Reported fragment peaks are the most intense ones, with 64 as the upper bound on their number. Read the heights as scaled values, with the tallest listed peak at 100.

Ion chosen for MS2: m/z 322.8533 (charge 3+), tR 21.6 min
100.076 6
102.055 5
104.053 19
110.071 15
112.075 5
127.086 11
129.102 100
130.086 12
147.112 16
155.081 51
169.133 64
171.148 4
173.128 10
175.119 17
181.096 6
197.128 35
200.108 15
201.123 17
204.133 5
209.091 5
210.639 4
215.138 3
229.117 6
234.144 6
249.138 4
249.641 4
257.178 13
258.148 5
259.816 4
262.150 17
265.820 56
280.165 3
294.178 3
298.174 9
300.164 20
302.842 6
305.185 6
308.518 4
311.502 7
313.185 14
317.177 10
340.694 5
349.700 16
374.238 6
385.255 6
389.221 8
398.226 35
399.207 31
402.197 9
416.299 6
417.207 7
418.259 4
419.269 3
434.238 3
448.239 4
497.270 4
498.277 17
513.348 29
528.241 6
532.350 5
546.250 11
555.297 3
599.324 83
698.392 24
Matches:
1) (+43.01)-KPVTVHSR, near certain
Modified residues: carbamylation on the N-terminus
Elemental formula: C41H71N15O12
Bond coverage: 7 of 7
Species: Homo sapiens
Observed mass: 965.538 Da
Fragment ions:
100.076 6 ?
102.055 5 ?
104.053 19 ?
110.071 15 imm(H)
112.075 5 ?
127.086 11 ?
129.102 100 ?
130.086 12 ?
147.112 16 ?
155.081 51 ?
169.133 64 ?
171.148 4 ?
173.128 10 ?
175.119 17 y(1)
181.096 6 ?
197.128 35 ?
200.108 15 y(3)++
201.123 17 ?
204.133 5 ?
209.091 5 ?
210.639 4 ?
215.138 3 ?
229.117 6 ?
234.144 6 ?
249.138 4 ?
249.641 4 y(4)++
257.178 13 ?
258.148 5 ?
259.816 4 ?
262.150 17 y(2)
265.820 56 y(7)+++
280.165 3 int(PVT-H2O)
294.178 3 ?
298.174 9 int(PVT)
300.164 20 y(5)++
302.842 6 ?
305.185 6 ?
308.518 4 ?
311.502 7 ?
313.185 14 ?
317.177 10 p-NH3+++
340.694 5 y(6)-H2O++
349.700 16 y(6)++
374.238 6 ?
385.255 6 ?
389.221 8 y(7)-H2O++
398.226 35 y(7)++
399.207 31 y(3)
402.197 9 ?
416.299 6 ?
417.207 7 ?
418.259 4 ?
419.269 3 ?
434.238 3 ?
448.239 4 ?
497.270 4 ?
498.277 17 y(4)
513.348 29 ?
528.241 6 ?
532.350 5 ?
546.250 11 ?
555.297 3 ?
599.324 83 y(5)
698.392 24 y(6)

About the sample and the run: The sample analysed here came from Homo sapiens. Experimental condition: material: cell line; strain: 59M. The peptides result from digestion with trypsin. Fragmentation used: HCD.